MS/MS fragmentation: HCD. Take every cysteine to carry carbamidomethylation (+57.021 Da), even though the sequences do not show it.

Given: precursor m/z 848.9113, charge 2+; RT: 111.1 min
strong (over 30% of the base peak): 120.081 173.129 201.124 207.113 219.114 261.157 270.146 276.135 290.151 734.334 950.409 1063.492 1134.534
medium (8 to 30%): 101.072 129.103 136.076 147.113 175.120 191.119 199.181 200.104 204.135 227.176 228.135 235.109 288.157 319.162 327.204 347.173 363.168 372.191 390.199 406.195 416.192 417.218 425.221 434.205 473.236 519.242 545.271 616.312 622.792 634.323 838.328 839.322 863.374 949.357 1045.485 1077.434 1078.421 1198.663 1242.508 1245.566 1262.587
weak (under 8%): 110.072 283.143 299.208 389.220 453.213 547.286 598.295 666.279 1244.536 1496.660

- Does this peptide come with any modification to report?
  Nope.

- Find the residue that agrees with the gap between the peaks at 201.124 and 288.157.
  The two peaks differ by 87.033; this matches serine (S), residue mass 87.032.

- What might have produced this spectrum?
  SLSFQALSESQEENK (prob. 0.99)

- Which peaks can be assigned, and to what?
  950.409 y(8)
1134.534 y(10)
1063.492 y(9)
120.081 imm. F
173.129 a(2)
201.124 b(2)
734.334 y(6)
207.113 int. SF-CO
261.157 y(2)
270.146 b(3)-H2O
276.135 int. FQ
288.157 b(3)
235.109 int. SF
863.374 y(7)
616.312 b(6)-H2O
434.205 int. SFQA
363.168 int. SFQ
1245.566 y(11)-NH3
1262.587 y(11)
129.103 y(1)-H2O
147.113 y(1)
417.218 b(4)-H2O
101.072 imm. Q
634.323 b(6)
519.242 y(4)
390.199 y(3)
372.191 y(3)-H2O
1045.485 y(9)-H2O
347.173 int. FQA
200.104 int. QA
545.271 b(5)-H2O
622.792 y(11)-H2O²⁺

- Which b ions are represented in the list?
  b2, b3 and b6.

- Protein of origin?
  Integrin alpha-2 (ITGA2, P17301), residues 907 to 921.

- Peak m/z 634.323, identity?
  The ion observed at m/z 634.323 is b(6). It represents the first 6 residues (SLSFQA), charge 1+.

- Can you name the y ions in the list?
  y1, y2, y3, y4, y6, y7, y8, y9, y10 and y11.